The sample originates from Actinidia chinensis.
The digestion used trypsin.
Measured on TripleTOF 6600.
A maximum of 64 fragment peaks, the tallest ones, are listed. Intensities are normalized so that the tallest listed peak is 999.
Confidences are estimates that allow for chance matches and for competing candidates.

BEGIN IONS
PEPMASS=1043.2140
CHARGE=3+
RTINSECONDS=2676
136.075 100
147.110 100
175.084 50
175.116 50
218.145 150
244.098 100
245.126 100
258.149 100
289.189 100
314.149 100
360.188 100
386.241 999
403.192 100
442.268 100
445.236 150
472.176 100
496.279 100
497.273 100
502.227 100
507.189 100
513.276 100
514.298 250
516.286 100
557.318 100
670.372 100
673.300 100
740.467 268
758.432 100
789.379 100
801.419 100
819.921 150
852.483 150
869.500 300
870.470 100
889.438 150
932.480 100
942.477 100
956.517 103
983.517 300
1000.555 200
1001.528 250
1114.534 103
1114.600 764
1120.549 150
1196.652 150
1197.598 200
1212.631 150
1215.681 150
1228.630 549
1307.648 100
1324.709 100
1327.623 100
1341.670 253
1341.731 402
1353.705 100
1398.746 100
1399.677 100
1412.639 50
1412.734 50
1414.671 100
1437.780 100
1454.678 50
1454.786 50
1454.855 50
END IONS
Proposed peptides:
- MISLASGEVIITNDGATILNNMELLQPAAK (50%)
- MISLASGEVLITNDGATILNNMELLQPAAK (50%)
Leucine and isoleucine cannot be told apart here.
Peak labels (first sequence):
147.11: y1
289.19: y3
314.15: b3-H2O
386.24: y4
442.27: IITN internal
497.27: y5-NH3
514.30: y5
516.29: b5
740.47: y7
789.38: b8
852.48: y8-NH3
869.50: y8
983.52: b10-H2O
1000.56: y9
1001.53: b10
1114.60: b11
1215.68: b12
1228.63: y11
1324.71: y12-NH3
1341.73: y12
1398.75: y27^2
1437.78: y13-NH3
1454.79: y13